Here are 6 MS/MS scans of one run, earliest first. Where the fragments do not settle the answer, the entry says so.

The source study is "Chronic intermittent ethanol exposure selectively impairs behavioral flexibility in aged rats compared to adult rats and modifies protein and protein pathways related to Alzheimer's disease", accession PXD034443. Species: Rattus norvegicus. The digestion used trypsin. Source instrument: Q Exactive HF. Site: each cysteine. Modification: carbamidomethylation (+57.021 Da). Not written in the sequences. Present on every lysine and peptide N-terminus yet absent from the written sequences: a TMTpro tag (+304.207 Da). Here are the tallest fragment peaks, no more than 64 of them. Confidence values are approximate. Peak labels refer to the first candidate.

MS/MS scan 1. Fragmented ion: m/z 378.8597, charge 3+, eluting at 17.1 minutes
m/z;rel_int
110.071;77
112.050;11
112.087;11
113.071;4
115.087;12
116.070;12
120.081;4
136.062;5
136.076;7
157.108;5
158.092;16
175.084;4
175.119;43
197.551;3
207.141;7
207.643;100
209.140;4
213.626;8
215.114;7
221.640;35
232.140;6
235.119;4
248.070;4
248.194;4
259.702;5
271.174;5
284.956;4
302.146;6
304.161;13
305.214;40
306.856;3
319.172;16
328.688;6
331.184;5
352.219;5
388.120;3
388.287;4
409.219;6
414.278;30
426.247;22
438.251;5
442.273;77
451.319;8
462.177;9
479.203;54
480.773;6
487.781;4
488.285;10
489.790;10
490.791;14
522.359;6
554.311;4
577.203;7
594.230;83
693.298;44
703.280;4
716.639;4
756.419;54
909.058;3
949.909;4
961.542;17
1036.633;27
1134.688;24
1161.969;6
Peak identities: 110.07 [H immonium] | 112.09 [R-NH3 immonium] | 157.11 [y1-H2O] | 158.09 [y1-NH3] | 175.12 [y1] | 215.11 [y2-NH3] | 221.64 [b1++] | 232.14 [y2] | 248.07 [CS internal] | 271.17 [b2++] | 302.15 [y3-NH3] | 305.21 [cleaved tag] | 319.17 [y3] | 328.69 [b3++] | 414.28 [a1] | 442.27 [b1] | 462.18 [y4-NH3] | 479.20 [y4] | 577.20 [y5-NH3] | 594.23 [y5] | 693.30 [y6]
Proposed sequence: HVDCSGR
Assignment confidence: 99%
Calculated mass: 1133.5572 Da; Precursor mass error: +0.0 ppm; Bonds covered: 6 of 6; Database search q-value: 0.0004; Order not fixed by the main ion series: none

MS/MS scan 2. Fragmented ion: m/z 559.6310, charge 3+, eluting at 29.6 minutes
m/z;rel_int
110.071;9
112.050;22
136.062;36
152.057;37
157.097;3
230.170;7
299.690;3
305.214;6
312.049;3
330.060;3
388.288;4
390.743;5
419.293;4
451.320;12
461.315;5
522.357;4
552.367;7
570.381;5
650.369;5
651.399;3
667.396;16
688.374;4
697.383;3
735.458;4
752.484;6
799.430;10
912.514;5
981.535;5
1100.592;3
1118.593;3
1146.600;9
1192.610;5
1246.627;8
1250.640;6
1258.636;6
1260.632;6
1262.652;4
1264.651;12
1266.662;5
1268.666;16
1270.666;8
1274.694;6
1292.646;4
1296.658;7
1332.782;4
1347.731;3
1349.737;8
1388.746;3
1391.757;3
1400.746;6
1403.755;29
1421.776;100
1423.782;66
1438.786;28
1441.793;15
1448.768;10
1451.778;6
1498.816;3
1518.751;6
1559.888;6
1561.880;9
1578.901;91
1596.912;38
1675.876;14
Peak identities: 110.07 [H immonium] | 299.69 [b2++] | 305.21 [cleaved tag] | 390.74 [b4-H3PO4++] | 451.32 [y1] | 461.32 [b1] | 552.37 [y2] | 570.38 [a2] | 667.40 [b3-H3PO4] | 799.43 [y4] | 912.51 [y5] | 981.54 [y6-H3PO4] | 1118.59 [y7-H3PO4]
Proposed sequence: RHS[+79.9663]LSCTK
Assignment confidence: 90%
Calculated mass: 1675.8726 Da; Precursor mass error: -0.9 ppm; Bonds covered: 6 of 7; Source protein: Huntingtin (Htt, P51111); Organism: Rattus norvegicus; Order not fixed by the main ion series: S5-C6

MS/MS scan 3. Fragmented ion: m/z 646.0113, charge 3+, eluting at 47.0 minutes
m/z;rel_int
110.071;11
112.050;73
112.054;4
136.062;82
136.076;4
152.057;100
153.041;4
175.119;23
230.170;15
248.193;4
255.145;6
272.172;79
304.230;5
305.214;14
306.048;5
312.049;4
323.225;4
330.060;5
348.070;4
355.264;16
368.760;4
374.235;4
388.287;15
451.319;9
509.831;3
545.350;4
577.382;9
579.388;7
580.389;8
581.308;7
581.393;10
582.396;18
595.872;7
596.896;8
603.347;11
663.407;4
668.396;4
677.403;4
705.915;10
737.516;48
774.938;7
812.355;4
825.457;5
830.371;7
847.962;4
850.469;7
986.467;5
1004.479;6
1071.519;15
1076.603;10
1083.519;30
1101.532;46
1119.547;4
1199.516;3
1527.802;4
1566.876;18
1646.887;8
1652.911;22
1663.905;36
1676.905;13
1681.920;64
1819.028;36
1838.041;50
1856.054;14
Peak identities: 136.08 [Y immonium] | 175.12 [y1] | 255.15 [y2-NH3] | 272.17 [y2] | 305.21 [cleaved tag] | 509.83 [b4++] | 545.35 [b5++] | 595.87 [b6++] | 668.40 [b7-H2O++] | 677.40 [b7++] | 705.92 [b8++] | 737.52 [b1] | 1004.48 [y10-H3PO4] | 1101.53 [y11-H3PO4] | 1199.52 [y11] | 1566.88 [b10-H3PO4]
Proposed sequence: KPPSATYGSS[+79.9663]PR
Assignment confidence: 90%
Close rivals: KPPSATYGS[+79.9663]SPR (5%)
Calculated mass: 1935.0112 Da; Precursor mass error: +0.4 ppm; Bonds covered: 8 of 11; Source protein: Brain-enriched guanylate kinase-associated protein (Begain, O88881); Organism: Rattus norvegicus; Order not fixed by the main ion series: P2-S4, S9-S10

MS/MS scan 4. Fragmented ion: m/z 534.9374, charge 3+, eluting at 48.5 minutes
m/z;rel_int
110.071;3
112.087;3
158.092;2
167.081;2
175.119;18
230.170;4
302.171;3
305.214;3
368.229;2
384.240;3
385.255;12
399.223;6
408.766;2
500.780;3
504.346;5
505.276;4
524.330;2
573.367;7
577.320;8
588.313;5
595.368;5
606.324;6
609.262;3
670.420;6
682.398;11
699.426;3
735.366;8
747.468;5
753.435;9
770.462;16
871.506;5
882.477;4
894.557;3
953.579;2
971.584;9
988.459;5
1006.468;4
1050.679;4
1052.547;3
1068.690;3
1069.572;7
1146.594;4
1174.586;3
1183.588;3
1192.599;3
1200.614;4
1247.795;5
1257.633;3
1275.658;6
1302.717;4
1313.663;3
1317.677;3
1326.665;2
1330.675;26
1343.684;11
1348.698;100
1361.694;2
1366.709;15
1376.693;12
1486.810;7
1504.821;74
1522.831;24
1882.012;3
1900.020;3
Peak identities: 112.09 [R-NH3 immonium] | 158.09 [y1-NH3] | 175.12 [y1] | 305.21 [cleaved tag] | 368.23 [y3-NH3] | 385.26 [y3] | 500.78 [y9++] | 505.28 [b2-H3PO4] | 524.33 [y4-NH3] | 595.37 [y5-NH3] | 606.32 [b3-H3PO4] | 682.40 [y6-NH3] | 699.43 [y6] | 735.37 [b4-H3PO4] | 753.44 [y7-NH3] | 770.46 [y7] | 882.48 [y8-NH3] | 1069.57 [y10-H3PO4]
Proposed sequence: MS[+79.9663]TEASARPLR
Assignment confidence: 95%
Calculated mass: 1601.7921 Da; Precursor mass error: -1.1 ppm; Bonds covered: 5 of 10; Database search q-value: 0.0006; Order not fixed by the main ion series: M1-S2, T3-E4, S6-R8, P9-L10

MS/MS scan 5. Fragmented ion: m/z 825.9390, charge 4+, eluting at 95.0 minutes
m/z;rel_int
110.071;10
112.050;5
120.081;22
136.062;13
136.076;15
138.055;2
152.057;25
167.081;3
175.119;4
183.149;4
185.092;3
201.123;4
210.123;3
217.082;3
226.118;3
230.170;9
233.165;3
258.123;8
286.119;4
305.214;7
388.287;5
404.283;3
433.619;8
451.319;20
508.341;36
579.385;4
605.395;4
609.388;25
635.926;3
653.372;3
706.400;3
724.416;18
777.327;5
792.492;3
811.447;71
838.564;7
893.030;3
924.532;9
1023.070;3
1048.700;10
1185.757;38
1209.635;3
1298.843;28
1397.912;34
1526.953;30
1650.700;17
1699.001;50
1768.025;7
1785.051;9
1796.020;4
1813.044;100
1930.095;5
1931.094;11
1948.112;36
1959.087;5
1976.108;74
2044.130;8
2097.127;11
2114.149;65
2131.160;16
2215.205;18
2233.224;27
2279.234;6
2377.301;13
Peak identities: 110.07 [H immonium] | 120.08 [F immonium] | 136.08 [Y immonium] | 201.12 [IS internal] | 217.08 [DT internal] | 305.21 [cleaved tag] | 433.62 [b6+++] | 451.32 [y1] | 508.34 [y2] | 609.39 [y3] | 706.40 [y4-H2O] | 724.42 [y4] | 792.49 [b9++] | 811.45 [y5] | 838.56 [b2] | 924.53 [y6] | 1023.07 [b13-H3PO4++] | 1048.70 [b4] | 1185.76 [b5] | 1298.84 [b6] | 1397.91 [b7] | 1526.95 [b8] | 1699.00 [b10] | 1785.05 [a11] | 1796.02 [b11-NH3] | 1813.04 [b11] | 1948.11 [a12] | 1959.09 [b12-NH3] | 1976.11 [b12] | 2279.23 [b15-H3PO4]
Proposed sequence: TKPLHLVEGDNYS[+79.9663]SFISDTGK
Assignment confidence: 80%
Close rivals: TKPLHLVEGDNYSS[+79.9663]FISDTGK (15%)
Source protein: Nucleus accumbens-associated protein 1 (Nacc1, O35260); Organism: Rattus norvegicus

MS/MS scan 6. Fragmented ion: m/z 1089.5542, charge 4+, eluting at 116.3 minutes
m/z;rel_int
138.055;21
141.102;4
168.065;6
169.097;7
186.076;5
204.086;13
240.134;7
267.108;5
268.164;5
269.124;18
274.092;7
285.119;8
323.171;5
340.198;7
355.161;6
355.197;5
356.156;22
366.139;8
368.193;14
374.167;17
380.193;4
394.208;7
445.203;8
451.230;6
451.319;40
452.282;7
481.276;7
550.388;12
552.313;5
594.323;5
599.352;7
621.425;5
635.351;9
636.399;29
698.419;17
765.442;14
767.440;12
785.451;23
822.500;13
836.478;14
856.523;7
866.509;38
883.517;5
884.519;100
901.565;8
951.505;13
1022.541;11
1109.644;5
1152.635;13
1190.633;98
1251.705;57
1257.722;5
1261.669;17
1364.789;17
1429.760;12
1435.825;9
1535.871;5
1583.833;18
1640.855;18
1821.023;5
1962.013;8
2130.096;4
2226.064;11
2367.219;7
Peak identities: 141.10 [PA-CO internal] | 169.10 [PA internal] | 240.13 [PAA internal] | 269.12 [PGN internal] | 323.17 [PGPA internal] | 355.16 [PAAD internal] | 368.19 [VPGN internal] | 394.21 [PGPAA internal] | 451.32 [y1] | 452.28 [b1] | 481.28 [PGNVL internal] | 552.31 [PGNVLA internal] | 599.35 [b2] | 636.40 [y3] | 698.42 [b3] | 765.44 [y4] | 767.44 [b4-H2O] | 785.45 [b4] | 836.48 [y5] | 856.52 [a5] | 866.51 [b5-H2O] | 884.52 [b5] | 951.51 [y6] | 1022.54 [y7] | 1152.64 [b8] | 1190.63 [y9] | 1251.71 [b9] | 1261.67 [y10] | 1364.79 [b10] | 1429.76 [y12] | 1435.83 [b11] | 1583.83 [y14] | 1640.86 [y15] | 1821.02 [b15]
Proposed sequence: FFVSVPGNVLATLNGSVLDS[+79.9663]PSEGPGPAAPAADAEGQK
Assignment confidence: 70%
Close rivals: FFVSVPGNVLATLNGSVLDSPS[+79.9663]EGPGPAAPAADAEGQK (15%); FFVSVPGNVLATLNGS[+79.9663]VLDSPSEGPGPAAPAADAEGQK (15%)
Source protein: C-Jun-amino-terminal kinase-interacting protein 3 (Mapk8ip3, E9PSK7); Organism: Rattus norvegicus